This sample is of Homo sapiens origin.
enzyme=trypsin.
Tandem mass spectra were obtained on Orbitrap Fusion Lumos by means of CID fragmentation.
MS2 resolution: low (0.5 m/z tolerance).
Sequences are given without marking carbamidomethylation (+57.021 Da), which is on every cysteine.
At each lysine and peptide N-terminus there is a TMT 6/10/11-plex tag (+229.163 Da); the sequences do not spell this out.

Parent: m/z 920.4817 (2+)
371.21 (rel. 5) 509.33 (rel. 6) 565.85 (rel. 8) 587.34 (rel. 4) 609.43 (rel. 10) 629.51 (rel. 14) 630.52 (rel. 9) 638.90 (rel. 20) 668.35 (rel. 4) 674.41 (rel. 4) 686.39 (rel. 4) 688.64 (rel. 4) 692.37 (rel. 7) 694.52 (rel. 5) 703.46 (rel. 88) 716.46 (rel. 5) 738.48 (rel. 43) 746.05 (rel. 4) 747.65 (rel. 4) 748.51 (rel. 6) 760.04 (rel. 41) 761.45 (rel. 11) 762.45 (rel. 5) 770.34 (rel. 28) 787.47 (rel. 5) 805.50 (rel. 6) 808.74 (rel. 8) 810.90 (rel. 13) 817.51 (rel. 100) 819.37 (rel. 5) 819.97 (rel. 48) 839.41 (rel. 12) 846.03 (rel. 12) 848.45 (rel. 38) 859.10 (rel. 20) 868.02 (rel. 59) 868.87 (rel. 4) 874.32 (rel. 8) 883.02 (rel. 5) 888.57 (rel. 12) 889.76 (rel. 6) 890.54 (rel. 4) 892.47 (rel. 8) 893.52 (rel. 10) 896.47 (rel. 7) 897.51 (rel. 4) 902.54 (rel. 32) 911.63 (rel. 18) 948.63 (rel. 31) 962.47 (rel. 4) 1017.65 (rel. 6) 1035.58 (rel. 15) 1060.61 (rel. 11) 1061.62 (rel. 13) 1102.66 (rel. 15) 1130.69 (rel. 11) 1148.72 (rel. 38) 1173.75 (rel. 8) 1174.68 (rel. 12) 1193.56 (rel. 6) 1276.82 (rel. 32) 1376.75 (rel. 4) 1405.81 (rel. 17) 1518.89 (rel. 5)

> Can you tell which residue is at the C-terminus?
Serine (S)

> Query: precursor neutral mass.
In daltons, 1838.949, from (m/z − 1.00728) × 2.

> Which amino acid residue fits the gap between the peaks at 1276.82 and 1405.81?
Gap 128.99: glutamate (E), residue mass 129.04.

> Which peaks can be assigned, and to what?
  692.37 y6
  805.50 y7
  892.47 y8
  1102.66 y10
  609.43 b3
  738.48 b4
  948.63 b6
  1035.58 b7
  1148.72 b8
  1276.82 b9
  638.90 b9++
  1405.81 b10
  703.46 b10++
  1518.89 b11
  760.04 b11++
  868.02 b13++
  674.41 y6-H2O
  787.47 y7-H2O
  1017.65 b7-H2O
  1130.69 b8-H2O
  817.51 b5-H2O or b12++
  911.63 prec-H2O++

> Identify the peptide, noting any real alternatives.
HLEEPLSLQELDTS
Match probability: 99%
Competing matches: nothing close

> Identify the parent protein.
Coronin-1A (CORO1A, P31146), residues 254 to 267.

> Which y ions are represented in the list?
y6, y7, y8 and y10.

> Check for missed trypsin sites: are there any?
None present.

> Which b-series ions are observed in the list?
b3, b4, b6, b7, b8, b9, b10, b11 and b13.